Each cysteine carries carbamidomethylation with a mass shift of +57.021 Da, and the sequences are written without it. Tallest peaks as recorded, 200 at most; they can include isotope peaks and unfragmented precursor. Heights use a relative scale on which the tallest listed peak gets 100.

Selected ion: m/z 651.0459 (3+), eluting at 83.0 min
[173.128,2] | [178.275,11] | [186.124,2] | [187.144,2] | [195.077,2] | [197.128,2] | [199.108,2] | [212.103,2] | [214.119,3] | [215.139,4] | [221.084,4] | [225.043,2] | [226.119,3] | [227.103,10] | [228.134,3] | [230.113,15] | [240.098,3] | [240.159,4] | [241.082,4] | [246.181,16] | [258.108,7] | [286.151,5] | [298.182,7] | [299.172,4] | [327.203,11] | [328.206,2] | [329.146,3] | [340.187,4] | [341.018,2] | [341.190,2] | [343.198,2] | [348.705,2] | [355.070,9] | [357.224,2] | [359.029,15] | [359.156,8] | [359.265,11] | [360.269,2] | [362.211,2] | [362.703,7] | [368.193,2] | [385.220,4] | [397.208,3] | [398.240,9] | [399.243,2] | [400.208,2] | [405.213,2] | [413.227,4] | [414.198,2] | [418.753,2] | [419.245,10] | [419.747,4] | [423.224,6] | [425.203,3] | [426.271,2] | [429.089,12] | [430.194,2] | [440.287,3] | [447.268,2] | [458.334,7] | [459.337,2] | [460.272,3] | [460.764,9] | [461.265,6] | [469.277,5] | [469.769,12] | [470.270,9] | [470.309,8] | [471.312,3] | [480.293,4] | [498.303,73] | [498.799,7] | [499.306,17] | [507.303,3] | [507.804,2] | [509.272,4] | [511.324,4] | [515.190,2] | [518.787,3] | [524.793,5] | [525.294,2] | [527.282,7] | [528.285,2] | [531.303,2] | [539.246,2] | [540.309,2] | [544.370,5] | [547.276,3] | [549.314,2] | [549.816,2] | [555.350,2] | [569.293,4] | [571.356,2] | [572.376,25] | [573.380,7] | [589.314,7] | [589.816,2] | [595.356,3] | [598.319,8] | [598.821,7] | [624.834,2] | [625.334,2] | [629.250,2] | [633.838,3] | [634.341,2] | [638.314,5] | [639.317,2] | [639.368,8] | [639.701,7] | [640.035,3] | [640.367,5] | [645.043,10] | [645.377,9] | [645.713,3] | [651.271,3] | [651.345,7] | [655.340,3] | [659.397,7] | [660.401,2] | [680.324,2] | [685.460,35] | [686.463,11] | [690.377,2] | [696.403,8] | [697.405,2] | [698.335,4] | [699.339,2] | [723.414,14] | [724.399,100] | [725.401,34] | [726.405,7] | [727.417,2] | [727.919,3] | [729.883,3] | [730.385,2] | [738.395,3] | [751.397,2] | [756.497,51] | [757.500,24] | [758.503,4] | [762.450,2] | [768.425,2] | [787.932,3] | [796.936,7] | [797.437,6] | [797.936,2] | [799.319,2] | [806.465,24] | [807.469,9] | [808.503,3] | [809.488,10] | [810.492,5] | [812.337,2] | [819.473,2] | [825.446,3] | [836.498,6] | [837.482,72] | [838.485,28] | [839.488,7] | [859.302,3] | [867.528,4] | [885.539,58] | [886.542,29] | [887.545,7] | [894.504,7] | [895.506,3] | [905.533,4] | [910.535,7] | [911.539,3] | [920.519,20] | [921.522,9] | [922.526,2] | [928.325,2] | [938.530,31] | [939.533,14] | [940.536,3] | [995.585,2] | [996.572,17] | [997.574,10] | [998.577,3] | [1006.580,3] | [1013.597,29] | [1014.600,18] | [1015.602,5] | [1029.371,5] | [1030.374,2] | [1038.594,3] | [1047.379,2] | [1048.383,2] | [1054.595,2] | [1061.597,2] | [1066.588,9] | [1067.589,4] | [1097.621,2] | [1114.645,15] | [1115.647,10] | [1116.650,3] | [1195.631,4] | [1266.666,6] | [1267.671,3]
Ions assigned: 246.18 y2, 359.27 y3, 458.33 y4, 572.38 y5, 685.46 y6, 756.50 y7, 885.54 y8, 1013.60 y9, 507.30 y9^2+, 1114.65 y10, 286.15 b2, 385.22 b3, 498.30 b4, 595.36 b5, 298.18 b5^2+, 724.40 b6, 362.70 b6^2+, 837.48 b7, 419.25 b7^2+, 938.53 b8, 469.77 b8^2+, 1066.59 b9, 1195.63 b10, 598.32 b10^2+, 1266.67 b11, 633.84 b11^2+, 690.38 b12^2+, 796.94 b14^2+, 555.35 y5-17, 867.53 y8-18, 995.59 y9-18, 996.57 y9-17, 1097.62 y10-17, 549.31 y10-17^2+, 368.19 b3-17, 480.29 b4-18, 819.47 b7-18, 920.52 b8-18, 460.76 b8-18^2+, 524.79 b9-18^2+, 589.31 b10-18^2+, 624.83 b11-18^2+, 738.40 b13-18^2+, 787.93 b14-18^2+, 894.50 b16-17^2+, 357.22 a3, 470.31 a4, 696.40 a6, 809.49 a7, 910.54 a8, 1038.59 a9, 645.04 prec-18^3+, 186.12 NV-28 internal, 187.14 LT-28 internal, 197.13 LT-18 internal, 199.11 PQ[Deamidated]-28 internal, 212.10 TQ-18 internal, 214.12 NV internal, 215.14 LT internal, 227.10 PQ[Deamidated] internal, 228.13 IN internal, 230.11 TQ internal, 240.10 QE-18 internal, 258.11 QE internal, 299.17 AIN internal, 327.20 INV internal, 329.15 QEA internal, 340.19 IPQ[Deamidated] internal, 343.20 LTQ internal, 359.16 TQE internal, 398.24 AINV internal, 426.27 NVIV internal, 430.19 TQEA internal, 440.29 INVI internal, 569.29 PQ[Deamidated]LTQ internal, 698.34 PQ[Deamidated]LTQE internal, 328.21 INV internal isotope, 341.19 IPQ[Deamidated] internal isotope, 360.27 y3 isotope, 399.24 AINV internal isotope, 419.75 b7^2+ isotope, 459.34 y4 isotope, 461.27 b8-18^2+ isotope, 470.27 b8^2+ isotope, 471.31 a4 isotope, 499.31 b4 isotope, 507.80 y9^2+ isotope, 525.29 b9-18^2+ isotope, 549.82 y10-17^2+ isotope, 573.38 y5 isotope, 589.82 b10-18^2+ isotope, 598.82 b10^2+ isotope, 625.33 b11-18^2+ isotope, 634.34 b11^2+ isotope, 645.38 prec-18^3+ isotope, 645.71 prec-18^3+ 2nd isotope, 686.46 y6 isotope, 697.41 a6 isotope, 699.34 PQ[Deamidated]LTQE internal isotope, 725.40 b6 isotope, 726.41 b6 2nd isotope, 757.50 y7 isotope, 758.50 y7 2nd isotope, 797.44 b14^2+ isotope, 797.94 b14^2+ 2nd isotope, 810.49 a7 isotope, 838.49 b7 isotope, 839.49 b7 2nd isotope, 886.54 y8 isotope, 887.55 y8 2nd isotope, 911.54 a8 isotope, 921.52 b8-18 isotope, 922.53 b8-18 2nd isotope, 939.53 b8 isotope, 940.54 b8 2nd isotope, 997.57 y9-17 isotope, 998.58 y9-17 2nd isotope, 1014.60 y9 isotope, 1015.60 y9 2nd isotope, 1067.59 b9 isotope, 1115.65 y10 isotope, 1116.65 y10 2nd isotope, 1267.67 b11 isotope
Peptide: ERVIPQ[Deamidated]LTQEAINVIVK
How sure: confident
Next best: nothing close
Modified residues: deamidation on Q6 | Formula: C87H151N23O27 | Calculated mass: 1950.1150 Da | Precursor error: +0.5 ppm | Intensity explained: 79% | Bonds covered: 14 of 16 | Species: Saccharomyces cerevisiae | Neutral mass: 1950.116 Da | Stretches of unproven order: E1-R2, V16-K17

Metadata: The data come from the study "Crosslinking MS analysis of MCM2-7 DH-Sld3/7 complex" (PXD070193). Source species: Saccharomyces cerevisiae. Conditions of this sample: run type: fraction series; material: purified MCM2-7 double hexamer-Sld3/Sld7 protein complex; treatment: BS3 crosslinking; dose: 5 mM BS3; extract: tryptic peptides, size exclusion enriched crosslinked peptides; fraction: SEC fraction 9. Digestion of the proteins employed trypsin. The measurements were made on Orbitrap Fusion Lumos.